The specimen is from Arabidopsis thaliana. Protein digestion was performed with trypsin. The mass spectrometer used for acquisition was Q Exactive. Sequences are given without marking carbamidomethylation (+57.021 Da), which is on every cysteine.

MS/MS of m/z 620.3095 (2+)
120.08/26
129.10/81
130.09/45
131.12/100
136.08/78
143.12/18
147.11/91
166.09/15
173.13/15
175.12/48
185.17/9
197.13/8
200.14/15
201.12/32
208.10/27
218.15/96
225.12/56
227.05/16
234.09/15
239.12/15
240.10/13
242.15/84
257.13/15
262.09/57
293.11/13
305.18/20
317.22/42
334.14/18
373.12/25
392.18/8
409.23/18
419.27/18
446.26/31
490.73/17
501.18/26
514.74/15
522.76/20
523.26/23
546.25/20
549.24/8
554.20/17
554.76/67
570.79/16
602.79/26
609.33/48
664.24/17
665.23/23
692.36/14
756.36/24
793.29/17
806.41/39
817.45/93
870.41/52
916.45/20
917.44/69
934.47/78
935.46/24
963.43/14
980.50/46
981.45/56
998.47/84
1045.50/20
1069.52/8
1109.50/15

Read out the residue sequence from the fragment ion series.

Precursor m/z = 620.3095, charge = 2+, neutral mass = 1238.604 Da.

With water plus a proton (19.018) as the starting point, the y ladder from the C-terminus reads:
y1 147.11: +128.09 = K
y2 218.15: +71.04 = A
y3 317.22: +99.07 = V
y4 446.26: +129.04 = E
y5 609.33: +163.07 = Y
y6 756.36: +147.03 = M(+15.99)
y7 870.41: +114.05 = N
y8 998.47: +128.06 = Q
From the last y ion up to MH+: 241.14 = a gap (could be L/I + Q, in either order)

Combined: (241.14 Da)QNM[Oxidation]YEVAK. These steps give only the mass of each gap.

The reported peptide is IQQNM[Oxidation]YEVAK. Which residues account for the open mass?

241.14 = IQ (calculated 241.143)
Whole peptide: calculated 1238.597 Da, measured 1238.604.

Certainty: 99%
Ion assignments:
129.10,y1-H2O
130.09,y1-NH3
136.08,Y immonium
147.11,y1
200.14,y2-H2O
201.12,y2-NH3
218.15,y2
225.12,b2-NH3
234.09,int. NM[Oxidation]-CO
242.15,b2
257.13,int. QQ
262.09,int. NM[Oxidation]
293.11,int. YE
317.22,y3
392.18,int. YEV
446.26,y4
490.73,y8-H2O^2
554.20,int. NM[Oxidation]YE
554.76,y9-H2O^2
609.33,y5
692.36,y6-CH4SO
756.36,y6
806.41,y7-CH4SO
870.41,y7
934.47,y8-CH4SO
981.45,y8-NH3
998.47,y8
1109.50,y9-NH3